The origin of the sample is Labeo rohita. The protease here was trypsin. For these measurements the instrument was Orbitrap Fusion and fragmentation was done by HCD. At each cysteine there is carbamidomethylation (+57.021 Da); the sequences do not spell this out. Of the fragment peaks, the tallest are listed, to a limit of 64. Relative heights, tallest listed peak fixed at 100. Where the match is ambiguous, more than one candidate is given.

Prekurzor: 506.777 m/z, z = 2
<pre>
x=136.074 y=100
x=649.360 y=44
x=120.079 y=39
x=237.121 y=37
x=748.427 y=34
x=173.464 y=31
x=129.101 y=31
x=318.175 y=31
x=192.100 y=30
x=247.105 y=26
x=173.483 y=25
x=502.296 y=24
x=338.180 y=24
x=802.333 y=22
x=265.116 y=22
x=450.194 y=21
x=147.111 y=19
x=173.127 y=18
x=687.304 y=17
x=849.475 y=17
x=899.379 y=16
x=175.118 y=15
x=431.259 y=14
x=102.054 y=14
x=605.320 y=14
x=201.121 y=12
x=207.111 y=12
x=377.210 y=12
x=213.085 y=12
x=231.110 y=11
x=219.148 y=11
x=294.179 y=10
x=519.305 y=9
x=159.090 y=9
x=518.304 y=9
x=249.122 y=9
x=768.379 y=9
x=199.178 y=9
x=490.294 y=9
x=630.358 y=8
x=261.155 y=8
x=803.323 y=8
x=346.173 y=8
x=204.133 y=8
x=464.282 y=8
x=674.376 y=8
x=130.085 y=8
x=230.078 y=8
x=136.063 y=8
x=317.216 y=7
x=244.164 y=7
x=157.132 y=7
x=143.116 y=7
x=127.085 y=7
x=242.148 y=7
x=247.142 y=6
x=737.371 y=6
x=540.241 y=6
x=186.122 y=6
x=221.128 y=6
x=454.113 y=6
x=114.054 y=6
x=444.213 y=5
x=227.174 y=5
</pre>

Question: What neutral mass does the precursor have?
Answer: The m/z less the proton mass (1.00728), all multiplied by 2, is 1011.539 Da.

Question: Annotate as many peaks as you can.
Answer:
- 120.079: Imm-F
- 129.101: y1-H2O
- 130.085: y1-NH3
- 136.074: Imm-Y
- 147.111: y1
- 173.127: int TV-CO
- 201.121: int TV
- 219.148: int VF-CO
- 237.121: a2
- 242.148: int ALG
- 247.105: b2-H2O
- 247.142: int VF
- 261.155: y2
- 265.116: b2
- 318.175: y3
- 346.173: b3-H2O
- 431.259: y4
- 502.296: y5
- 649.360: y6
- 748.427: y7
- 849.475: y8

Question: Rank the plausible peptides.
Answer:
  YTVFALGNK	99%
Looks chimeric with: IPDFSDYR, 2+, precursor 506.74. Ions: y1 175.118, y2 338.180, y4 540.241, y5 687.304, y6 802.333, y7 899.379